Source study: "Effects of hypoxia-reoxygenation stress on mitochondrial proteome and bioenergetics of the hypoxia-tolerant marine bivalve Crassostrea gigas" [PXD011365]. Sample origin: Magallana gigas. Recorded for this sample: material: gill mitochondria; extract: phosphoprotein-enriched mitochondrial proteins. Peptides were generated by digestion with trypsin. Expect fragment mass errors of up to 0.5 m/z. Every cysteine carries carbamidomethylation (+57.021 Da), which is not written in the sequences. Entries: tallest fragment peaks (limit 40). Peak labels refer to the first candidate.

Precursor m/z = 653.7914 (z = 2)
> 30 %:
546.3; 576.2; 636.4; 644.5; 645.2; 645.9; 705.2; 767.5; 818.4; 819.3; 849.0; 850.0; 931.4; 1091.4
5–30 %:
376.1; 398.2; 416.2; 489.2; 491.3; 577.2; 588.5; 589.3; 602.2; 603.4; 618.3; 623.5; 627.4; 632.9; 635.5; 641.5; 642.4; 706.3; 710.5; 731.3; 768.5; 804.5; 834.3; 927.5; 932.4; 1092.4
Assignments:
416.2 → y4
576.2 → y5
705.2 → y6
818.4 → y7
931.4 → y8
1091.4 → y9
546.3 → y9++
603.4 → y10++
376.1 → b3
489.2 → b4
602.2 → b5
731.3 → b6
398.2 → y4-H2O
644.5 → precursor-H2O++
577.2 → y5 M+1
706.3 → y6 M+1
819.3 → y7 M+1
932.4 → y8 M+1
1092.4 → y9 M+1
Candidate: TNCILECGPDK
Reliability: almost certain, 99%
Mods: only the fixed ones | Calculated monoisotopic mass: 1305.5693 Da | Precursor error: -0.8 ppm | Matched intensity: 57% | Bonds covered: 7 of 10 | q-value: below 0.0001 | Measured neutral mass: 1305.568 Da | Order not shown by the fragments: G8-K11